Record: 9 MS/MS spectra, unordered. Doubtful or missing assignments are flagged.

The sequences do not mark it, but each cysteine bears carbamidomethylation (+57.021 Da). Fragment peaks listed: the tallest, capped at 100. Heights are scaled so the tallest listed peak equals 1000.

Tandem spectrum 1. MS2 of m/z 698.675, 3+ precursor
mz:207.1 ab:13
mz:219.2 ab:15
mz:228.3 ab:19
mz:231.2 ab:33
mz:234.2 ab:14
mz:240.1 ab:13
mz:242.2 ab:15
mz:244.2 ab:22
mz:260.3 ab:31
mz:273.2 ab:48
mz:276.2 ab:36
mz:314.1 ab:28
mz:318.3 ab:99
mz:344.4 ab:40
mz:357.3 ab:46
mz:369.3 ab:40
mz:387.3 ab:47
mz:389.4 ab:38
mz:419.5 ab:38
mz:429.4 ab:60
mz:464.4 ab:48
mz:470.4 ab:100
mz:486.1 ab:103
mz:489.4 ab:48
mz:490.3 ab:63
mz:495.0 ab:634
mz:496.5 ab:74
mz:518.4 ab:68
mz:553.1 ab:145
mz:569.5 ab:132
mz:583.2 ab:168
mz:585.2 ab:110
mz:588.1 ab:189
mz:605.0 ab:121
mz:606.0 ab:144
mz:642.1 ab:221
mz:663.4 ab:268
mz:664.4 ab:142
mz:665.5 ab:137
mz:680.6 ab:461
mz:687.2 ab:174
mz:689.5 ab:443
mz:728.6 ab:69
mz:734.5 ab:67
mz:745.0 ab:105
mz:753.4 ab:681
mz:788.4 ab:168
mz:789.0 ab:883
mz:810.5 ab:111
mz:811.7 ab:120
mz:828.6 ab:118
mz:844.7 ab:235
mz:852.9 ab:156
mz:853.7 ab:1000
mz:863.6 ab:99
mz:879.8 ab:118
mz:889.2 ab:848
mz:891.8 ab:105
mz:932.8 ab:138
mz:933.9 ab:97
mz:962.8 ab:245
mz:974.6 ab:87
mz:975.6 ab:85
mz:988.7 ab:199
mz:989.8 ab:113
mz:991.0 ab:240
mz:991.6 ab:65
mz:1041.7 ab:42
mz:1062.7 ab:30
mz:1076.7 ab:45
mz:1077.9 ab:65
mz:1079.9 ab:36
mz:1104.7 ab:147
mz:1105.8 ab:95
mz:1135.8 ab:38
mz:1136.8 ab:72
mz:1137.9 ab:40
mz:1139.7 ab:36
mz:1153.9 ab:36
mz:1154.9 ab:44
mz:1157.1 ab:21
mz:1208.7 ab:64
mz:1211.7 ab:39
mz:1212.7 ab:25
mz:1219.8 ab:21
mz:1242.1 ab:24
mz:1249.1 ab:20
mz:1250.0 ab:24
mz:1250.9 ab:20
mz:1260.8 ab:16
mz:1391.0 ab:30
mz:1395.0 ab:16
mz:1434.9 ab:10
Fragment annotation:
* 734.5 = y7
* 863.6 = y8 +E
* 753.4 = y14++
* 789.0 = y15++ +A
* 853.7 = y16++ +E
* 569.5 = y16+++
* 889.2 = y17++ +A
* 642.1 = y18+++ +F
* 991.0 = y19++ +G
* 318.3 = b3 +LGF
* 389.4 = b4 +A
* 518.4 = b5 +E
* 680.6 = b13++
* 962.8 = y18++ or y9
Best hit: LGFAEADPTDDVEGVDAAR(+10)K(+8) (confidence 0.99)
Formula: C76[13C]12H138N18[15N]6O34
Matched intensity: 43%

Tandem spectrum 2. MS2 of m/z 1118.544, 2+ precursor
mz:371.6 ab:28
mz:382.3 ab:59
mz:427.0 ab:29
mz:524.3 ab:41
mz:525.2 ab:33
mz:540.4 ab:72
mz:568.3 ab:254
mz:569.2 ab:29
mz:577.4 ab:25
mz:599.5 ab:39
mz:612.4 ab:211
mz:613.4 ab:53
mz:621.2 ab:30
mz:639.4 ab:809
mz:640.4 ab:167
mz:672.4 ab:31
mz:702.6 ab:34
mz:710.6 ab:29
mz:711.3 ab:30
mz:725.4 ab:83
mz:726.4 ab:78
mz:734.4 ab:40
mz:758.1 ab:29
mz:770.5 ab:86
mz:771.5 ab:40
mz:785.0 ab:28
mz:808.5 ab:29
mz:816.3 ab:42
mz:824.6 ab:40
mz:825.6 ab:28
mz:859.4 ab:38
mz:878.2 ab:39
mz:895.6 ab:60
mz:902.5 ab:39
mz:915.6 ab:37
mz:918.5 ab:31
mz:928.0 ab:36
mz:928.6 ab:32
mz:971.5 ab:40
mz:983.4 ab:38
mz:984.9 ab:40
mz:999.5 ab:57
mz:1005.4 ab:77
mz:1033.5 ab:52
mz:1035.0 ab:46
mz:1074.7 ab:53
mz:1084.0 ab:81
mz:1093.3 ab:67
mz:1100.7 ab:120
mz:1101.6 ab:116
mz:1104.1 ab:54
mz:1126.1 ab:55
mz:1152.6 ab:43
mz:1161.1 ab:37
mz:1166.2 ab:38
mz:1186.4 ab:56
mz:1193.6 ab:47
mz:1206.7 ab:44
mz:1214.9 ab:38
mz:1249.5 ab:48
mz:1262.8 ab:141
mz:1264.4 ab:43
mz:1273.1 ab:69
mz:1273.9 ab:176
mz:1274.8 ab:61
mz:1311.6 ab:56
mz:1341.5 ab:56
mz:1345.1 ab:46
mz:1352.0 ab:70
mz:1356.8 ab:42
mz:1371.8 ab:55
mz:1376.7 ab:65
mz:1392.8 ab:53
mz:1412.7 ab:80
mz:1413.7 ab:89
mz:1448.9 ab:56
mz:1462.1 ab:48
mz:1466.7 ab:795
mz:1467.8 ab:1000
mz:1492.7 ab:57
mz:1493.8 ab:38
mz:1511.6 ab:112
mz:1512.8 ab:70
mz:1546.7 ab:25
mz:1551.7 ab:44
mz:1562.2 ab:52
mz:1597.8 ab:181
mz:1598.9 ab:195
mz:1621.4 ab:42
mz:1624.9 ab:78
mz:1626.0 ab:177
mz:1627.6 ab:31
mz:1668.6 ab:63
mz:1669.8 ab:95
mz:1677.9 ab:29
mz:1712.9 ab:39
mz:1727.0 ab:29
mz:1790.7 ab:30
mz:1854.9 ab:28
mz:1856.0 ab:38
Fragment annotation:
* 612.4 = y5
* 725.4 = y6 +I
* 824.6 = y7 +V
* 895.6 = y8 +A
* 1466.7 = y13
* 1597.8 = y14 +M
* 1854.9 = y16 +WA
* 928.0 = y16++
* 382.3 = b3 +(+26)-LEL
* 568.3 = b4 +W
* 639.4 = b5 +A
* 770.5 = b6 +M
* 1412.7 = b12
* 1511.6 = b13 +V
* 1624.9 = b14 +I
* 540.4 = a4
* 569.2 = b4 M+1
* 613.4 = y5 M+1
* 640.4 = b5 M+1
* 771.5 = b6 M+1
* 1512.8 = b13 M+1
* 1598.9 = y14 M+1
* 1856.0 = y16 M+1
Best hit: (+26)-LELWAMPTEDEAVISTYNK (confidence 0.90)
Matched intensity: 42%

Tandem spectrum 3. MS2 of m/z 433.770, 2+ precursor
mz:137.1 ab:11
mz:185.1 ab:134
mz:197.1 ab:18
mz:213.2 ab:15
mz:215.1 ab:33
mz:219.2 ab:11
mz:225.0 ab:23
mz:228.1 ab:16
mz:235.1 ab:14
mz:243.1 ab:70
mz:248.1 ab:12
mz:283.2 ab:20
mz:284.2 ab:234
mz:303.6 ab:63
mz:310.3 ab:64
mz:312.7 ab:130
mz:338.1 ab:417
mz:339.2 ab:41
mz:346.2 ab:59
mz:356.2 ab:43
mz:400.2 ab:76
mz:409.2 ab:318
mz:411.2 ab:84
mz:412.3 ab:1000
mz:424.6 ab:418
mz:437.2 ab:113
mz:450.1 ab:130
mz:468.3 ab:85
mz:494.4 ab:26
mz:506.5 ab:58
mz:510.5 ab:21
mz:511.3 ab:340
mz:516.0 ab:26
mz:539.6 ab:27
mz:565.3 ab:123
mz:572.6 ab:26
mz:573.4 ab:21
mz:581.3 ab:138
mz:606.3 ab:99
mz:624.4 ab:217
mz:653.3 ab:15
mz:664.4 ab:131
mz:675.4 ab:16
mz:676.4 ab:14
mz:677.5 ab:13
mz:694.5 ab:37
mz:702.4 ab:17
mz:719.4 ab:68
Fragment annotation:
* 185.1 = y1 +R(+10)
* 284.2 = y2 +V
* 412.3 = y3 +Q
* 511.3 = y4 +V
* 624.4 = y5 +L
* 312.7 = y5++
* 243.1 = b2 +EL
* 356.2 = b3 +L
* 225.0 = b2-H2O
* 338.1 = b3-H2O
* 437.2 = b4-H2O
* 565.3 = b5-H2O
* 664.4 = b6-H2O
* 215.1 = a2
* 424.6 = parent-H2O++
Best hit: ELLVQVR(+10) (confidence 0.99)
Formula: C32[13C]6H69N7[15N]4O11
Matched intensity: 67%

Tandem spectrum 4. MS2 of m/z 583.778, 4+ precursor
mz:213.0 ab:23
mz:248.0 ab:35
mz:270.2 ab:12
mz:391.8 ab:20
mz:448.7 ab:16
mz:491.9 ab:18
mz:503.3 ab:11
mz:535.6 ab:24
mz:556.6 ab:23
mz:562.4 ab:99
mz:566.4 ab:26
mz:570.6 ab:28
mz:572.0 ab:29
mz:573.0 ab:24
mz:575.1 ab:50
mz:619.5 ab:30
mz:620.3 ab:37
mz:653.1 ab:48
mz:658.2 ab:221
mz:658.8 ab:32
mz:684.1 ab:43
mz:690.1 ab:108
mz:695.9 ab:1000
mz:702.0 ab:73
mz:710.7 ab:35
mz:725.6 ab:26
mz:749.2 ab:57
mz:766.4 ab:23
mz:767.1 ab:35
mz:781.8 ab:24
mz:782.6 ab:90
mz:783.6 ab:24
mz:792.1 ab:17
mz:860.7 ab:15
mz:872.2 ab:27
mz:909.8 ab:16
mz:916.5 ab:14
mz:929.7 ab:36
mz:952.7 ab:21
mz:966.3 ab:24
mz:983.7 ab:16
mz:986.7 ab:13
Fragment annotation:
* 619.5 = y5
* 782.6 = y6 +Y
* 391.8 = y6++
* 535.6 = y9++ +SSI
* 653.1 = y11++ +K(+8)V
* 872.2 = y14++ +CYD
* 929.7 = y15++ +D
* 658.2 = y16+++ +N
* 695.9 = y17+++ +L
* 248.0 = b2 +SC
* 690.1 = y17-H2O+++
* 562.4 = a5
* 783.6 = y6 M+1
Best hit: SCLNDCYDK(+8)VSSIYDHLVK(+8) (confidence 0.99)
Formula: C87[13C]12H154N22[15N]4O34S2
Matched intensity: 69%

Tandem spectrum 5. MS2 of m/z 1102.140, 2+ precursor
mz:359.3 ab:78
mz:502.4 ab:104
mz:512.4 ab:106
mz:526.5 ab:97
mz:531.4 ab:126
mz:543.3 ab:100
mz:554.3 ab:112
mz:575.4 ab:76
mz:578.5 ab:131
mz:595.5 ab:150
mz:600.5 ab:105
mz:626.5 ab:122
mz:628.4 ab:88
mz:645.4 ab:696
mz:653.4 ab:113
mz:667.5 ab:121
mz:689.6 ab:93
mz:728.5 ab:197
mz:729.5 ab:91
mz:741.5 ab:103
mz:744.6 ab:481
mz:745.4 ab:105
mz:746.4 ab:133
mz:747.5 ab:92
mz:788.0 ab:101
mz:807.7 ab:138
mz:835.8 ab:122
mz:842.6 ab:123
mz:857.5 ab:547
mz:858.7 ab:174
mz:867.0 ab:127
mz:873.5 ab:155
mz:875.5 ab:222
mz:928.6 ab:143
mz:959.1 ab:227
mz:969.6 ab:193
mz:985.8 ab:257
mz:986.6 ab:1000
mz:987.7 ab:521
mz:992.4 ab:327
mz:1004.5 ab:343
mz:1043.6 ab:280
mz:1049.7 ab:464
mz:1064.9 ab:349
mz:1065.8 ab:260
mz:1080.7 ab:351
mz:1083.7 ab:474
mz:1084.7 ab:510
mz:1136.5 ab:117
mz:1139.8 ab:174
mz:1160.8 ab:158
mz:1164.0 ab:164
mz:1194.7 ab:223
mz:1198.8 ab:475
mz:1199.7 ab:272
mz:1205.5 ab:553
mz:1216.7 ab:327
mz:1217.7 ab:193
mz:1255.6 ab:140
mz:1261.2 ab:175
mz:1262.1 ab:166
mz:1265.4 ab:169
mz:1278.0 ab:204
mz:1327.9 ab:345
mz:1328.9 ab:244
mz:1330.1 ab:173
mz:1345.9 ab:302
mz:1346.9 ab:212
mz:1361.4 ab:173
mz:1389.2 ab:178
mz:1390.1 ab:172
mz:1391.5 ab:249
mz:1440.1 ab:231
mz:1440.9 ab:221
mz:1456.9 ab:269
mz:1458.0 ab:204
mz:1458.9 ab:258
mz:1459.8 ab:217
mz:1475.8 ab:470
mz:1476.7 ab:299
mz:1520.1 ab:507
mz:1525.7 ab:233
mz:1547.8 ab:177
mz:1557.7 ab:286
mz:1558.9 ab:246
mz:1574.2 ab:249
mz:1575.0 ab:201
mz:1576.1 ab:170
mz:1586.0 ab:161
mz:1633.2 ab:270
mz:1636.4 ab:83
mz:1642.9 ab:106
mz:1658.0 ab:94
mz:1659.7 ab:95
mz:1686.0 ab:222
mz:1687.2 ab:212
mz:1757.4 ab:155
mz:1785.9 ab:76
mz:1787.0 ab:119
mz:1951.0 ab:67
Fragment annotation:
* 595.5 = y5
* 807.7 = y7 +LV
* 1064.9 = y10 +GSL
* 1164.0 = y11 +V
* 1278.0 = y13 +GG
* 1520.1 = y16 +GAN
* 1633.2 = y17 +I
* 359.3 = b3 +MNI
* 741.5 = b7
* 1139.8 = b12
* 578.5 = y5-NH3
* 667.5 = b6-NH3
* 1065.8 = y10 M+1
Best hit: MNILVIGANGGVGSLLVQQLAK(+8) (confidence 0.60); or other (confidence 0.40)

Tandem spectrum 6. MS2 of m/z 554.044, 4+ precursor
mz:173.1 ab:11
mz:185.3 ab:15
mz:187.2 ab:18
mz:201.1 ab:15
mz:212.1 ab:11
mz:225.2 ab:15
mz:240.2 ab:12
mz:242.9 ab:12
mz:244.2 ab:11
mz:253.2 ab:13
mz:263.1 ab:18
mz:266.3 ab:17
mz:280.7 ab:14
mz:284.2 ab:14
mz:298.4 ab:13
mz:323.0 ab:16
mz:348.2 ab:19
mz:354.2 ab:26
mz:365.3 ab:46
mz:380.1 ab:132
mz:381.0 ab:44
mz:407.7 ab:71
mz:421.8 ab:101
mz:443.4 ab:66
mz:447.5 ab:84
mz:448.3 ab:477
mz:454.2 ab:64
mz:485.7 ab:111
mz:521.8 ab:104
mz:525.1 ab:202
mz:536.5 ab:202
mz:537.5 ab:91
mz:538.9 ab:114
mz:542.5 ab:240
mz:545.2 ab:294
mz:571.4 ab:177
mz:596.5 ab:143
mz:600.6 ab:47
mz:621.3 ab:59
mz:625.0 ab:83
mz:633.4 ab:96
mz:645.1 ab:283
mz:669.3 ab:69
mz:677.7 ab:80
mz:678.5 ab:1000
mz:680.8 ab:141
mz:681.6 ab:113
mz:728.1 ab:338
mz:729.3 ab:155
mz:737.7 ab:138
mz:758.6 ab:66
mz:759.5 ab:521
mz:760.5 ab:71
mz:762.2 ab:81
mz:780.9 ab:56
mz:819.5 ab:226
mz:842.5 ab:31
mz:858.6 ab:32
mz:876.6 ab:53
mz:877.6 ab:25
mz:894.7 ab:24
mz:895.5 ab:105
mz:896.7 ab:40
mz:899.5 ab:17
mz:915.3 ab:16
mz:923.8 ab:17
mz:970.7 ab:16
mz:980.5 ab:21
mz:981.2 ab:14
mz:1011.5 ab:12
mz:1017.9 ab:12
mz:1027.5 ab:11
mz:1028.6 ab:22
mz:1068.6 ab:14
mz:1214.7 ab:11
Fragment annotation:
* 596.5 = y5
* 759.5 = y6 +Y
* 858.6 = y7 +V
* 521.8 = y13+++
* 621.3 = b11++
* 678.5 = b12++ +N
* 728.1 = b13++ +V
* 485.7 = b13+++
* 980.5 = b17++
* 542.5 = y9-H2O++
* 633.4 = b6-H2O
* 760.5 = y6 M+1
Best hit: EK(+8)ALSNNHIPENVYDNLVK(+8) (confidence 0.99)
Formula: C84[13C]12H153N23[15N]4O32
Matched intensity: 38%

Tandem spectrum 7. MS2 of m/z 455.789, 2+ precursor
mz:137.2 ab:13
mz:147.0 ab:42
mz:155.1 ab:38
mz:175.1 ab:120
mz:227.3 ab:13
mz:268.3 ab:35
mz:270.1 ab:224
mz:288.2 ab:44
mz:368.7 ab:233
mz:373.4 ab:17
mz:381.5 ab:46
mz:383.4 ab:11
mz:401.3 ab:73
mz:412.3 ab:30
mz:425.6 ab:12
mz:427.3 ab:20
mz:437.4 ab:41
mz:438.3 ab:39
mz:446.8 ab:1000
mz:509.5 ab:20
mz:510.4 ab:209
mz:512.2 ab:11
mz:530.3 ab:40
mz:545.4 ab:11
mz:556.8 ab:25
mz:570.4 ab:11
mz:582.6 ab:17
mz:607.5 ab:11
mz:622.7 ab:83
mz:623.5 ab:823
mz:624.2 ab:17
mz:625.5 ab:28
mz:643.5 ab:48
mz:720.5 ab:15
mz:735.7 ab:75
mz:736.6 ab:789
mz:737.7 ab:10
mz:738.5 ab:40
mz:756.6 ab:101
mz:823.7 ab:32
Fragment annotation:
* 155.1 = y1 +K(+8)
* 268.3 = y2 +I
* 381.5 = y3 +L
* 510.4 = y4 +E
* 623.5 = y5 +L
* 736.6 = y6 +I
* 368.7 = y6++
* 823.7 = y7 +S
* 412.3 = y7++
* 175.1 = b2 +SS
* 288.2 = b3 +I
* 401.3 = b4 +L
* 530.3 = b5 +E
* 643.5 = b6 +L
* 756.6 = b7 +I
* 270.1 = b3-H2O
* 625.5 = b6-H2O
* 738.5 = b7-H2O
* 147.0 = a2
* 446.8 = parent-H2O++
* 737.7 = y6 M+1
Best hit: SSILELIK(+8) (confidence 0.99)
Formula: C35[13C]6H75N7[15N]2O13
Matched intensity: 90%

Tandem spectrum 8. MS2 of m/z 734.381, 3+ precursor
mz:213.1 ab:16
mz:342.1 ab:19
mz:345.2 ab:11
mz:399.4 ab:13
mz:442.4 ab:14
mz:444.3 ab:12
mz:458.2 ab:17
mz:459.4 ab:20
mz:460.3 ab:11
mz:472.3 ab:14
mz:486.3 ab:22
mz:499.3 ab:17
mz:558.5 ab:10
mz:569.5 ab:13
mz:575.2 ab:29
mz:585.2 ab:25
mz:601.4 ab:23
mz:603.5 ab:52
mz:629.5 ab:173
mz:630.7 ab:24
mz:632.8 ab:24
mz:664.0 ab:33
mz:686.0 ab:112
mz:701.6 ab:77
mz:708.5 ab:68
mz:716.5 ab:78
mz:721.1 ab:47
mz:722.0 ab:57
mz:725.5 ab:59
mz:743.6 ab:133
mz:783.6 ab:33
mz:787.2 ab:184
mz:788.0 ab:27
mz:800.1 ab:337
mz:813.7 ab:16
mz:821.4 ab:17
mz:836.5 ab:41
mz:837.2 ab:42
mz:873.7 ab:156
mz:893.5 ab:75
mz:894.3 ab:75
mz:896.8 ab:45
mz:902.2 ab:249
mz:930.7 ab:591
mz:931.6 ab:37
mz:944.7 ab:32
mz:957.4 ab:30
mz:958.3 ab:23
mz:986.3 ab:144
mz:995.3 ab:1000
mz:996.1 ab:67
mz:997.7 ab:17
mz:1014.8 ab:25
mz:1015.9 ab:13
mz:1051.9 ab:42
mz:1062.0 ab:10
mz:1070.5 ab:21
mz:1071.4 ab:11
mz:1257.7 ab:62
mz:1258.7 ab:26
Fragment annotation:
* 783.6 = y7
* 1257.7 = y11
* 629.5 = y11++
* 686.0 = y12++ +I
* 743.6 = y13++ +D
* 800.1 = y14++ +I
* 873.7 = y15++ +F
* 902.2 = y16++ +G
* 930.7 = y17++ +G
* 995.3 = y18++ +E
* 664.0 = y18+++
* 1051.9 = y19++ +L
* 603.5 = b6
* 716.5 = b7 +I
* 944.7 = b9 +DI
* 708.5 = y6-H2O
* 986.3 = y18-H2O++
* 1258.7 = y11 M+1
Best hit: VLEGGFIDIPYLTGHEFGAR(+10) (confidence 0.99)
Formula: C96[13C]6H151N21[15N]4O29
Matched intensity: 71%

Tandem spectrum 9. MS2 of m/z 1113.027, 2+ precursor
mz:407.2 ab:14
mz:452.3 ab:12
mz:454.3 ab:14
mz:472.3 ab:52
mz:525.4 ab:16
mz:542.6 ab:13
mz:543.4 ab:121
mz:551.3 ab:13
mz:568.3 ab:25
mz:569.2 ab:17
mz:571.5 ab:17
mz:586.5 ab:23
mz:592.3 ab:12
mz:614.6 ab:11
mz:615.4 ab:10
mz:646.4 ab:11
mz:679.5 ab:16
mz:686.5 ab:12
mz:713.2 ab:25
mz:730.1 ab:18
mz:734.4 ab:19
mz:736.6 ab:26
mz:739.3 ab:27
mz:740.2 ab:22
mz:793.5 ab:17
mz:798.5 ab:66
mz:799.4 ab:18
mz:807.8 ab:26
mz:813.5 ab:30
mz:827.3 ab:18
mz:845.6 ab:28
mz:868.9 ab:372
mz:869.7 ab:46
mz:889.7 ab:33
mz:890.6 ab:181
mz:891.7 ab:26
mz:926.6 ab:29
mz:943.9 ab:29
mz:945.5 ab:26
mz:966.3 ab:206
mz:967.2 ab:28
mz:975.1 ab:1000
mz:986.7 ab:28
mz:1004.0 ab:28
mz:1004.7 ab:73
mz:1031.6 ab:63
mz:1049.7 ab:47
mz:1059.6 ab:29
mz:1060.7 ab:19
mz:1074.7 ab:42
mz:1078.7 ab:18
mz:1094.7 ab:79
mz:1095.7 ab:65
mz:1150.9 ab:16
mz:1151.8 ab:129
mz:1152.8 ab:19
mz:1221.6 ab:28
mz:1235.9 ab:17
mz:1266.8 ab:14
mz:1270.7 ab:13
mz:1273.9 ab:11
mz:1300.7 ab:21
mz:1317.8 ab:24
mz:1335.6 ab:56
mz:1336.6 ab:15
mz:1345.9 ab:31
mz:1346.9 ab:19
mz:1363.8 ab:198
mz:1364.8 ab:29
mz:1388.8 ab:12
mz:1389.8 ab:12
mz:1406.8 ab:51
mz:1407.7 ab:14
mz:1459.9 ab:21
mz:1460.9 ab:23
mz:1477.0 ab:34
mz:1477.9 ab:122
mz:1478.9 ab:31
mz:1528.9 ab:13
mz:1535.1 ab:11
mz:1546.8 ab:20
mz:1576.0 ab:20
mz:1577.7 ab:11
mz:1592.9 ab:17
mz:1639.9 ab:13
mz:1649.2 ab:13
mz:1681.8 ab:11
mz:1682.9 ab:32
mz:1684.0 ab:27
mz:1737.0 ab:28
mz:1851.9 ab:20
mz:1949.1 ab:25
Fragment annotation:
* 543.4 = y4
* 679.5 = y5 +K(+8)
* 793.5 = y6 +N
* 890.6 = y7 +P
* 1004.7 = y8 +N
* 1151.8 = y9 +F
* 1363.8 = y11 +PD
* 1477.9 = y12 +N
* 1737.0 = y15 +GSD
* 868.9 = y15++
* 926.6 = y16++ +D
* 1949.1 = y17 +P
* 975.1 = y17++
* 1031.6 = y18++ +L
* 1074.7 = b10
* 1221.6 = b11 +F
* 1335.6 = b12 +N
* 1546.8 = b14 +PN
* 1682.9 = b15 +K(+8)
* 986.7 = y8-H2O
* 1345.9 = y11-H2O
* 1459.9 = y12-H2O
* 1460.9 = y12-NH3
* 966.3 = y17-H2O++
* 472.3 = b4-NH3
* 1317.8 = b12-H2O
* 891.7 = y7 M+1
* 1152.8 = y9 M+1
* 1336.6 = b12 M+1
* 1346.9 = y11-H2O M+1
* 1364.8 = y11 M+1
* 1478.9 = y12 M+1
* 1684.0 = b15 M+1
Best hit: YLPDGSDNPDFNPNK(+8)PQYK(+8) (confidence 0.99)
Formula: C87[13C]12H141N21[15N]4O33
Matched intensity: 70%

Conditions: The specimen is from Staphylococcus aureus subsp. aureus str. Newman. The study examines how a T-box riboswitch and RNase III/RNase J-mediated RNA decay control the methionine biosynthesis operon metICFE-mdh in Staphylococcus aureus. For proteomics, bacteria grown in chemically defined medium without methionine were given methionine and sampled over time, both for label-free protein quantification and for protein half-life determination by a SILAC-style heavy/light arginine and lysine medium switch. Protease: trypsin. Fragments were measured at unit resolution, so match them within 0.5 m/z.